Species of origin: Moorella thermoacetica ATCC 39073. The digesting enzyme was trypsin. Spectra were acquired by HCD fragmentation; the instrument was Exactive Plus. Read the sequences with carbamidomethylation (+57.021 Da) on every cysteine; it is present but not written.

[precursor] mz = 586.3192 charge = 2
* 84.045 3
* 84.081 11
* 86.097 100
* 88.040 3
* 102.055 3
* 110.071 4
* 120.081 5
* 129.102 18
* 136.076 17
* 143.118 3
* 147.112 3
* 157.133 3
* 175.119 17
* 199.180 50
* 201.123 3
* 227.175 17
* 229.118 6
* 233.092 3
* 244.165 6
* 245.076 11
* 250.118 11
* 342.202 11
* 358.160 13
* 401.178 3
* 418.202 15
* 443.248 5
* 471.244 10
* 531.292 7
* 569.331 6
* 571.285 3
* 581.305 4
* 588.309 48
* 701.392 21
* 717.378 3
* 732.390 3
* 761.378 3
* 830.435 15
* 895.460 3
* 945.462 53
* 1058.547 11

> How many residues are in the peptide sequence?
11 amino acid residues.

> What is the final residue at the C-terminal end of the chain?
Arginine, written R.

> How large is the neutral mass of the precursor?
Applying (m/z − 1.00728) × 2 yields 1170.624 Da.

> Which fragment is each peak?
175.12  y1
418.20  y4
531.29  y5
588.31  y6
701.39  y7
830.44  y8
945.46  y9
1058.55  y10
227.18  b2
342.20  b3
471.24  b4
401.18  y4-NH3
571.29  y6-NH3
199.18  a2
443.25  a4
201.12  int(LD-CO)
229.12  int(LD)
245.08  int(DE)
358.16  int(LDE)
84.05  imm E-H2O
86.10  imm L/I
88.04  imm D
102.06  imm E

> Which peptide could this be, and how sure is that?
ILDEIGIGGER
ID confidence: 0.99
Alternatives: none in contention

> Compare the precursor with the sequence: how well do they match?
The computed m/z is 586.3195; the error is therefore -0.5 ppm.

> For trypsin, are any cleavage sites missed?
There are none.

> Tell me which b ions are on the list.
b2, b3 and b4.

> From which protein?
F420-non-reducing hydrogenase subunit D (Moth_1193, Q2RJ82), residues 91 to 101; number of other genes with the same peptide: 1.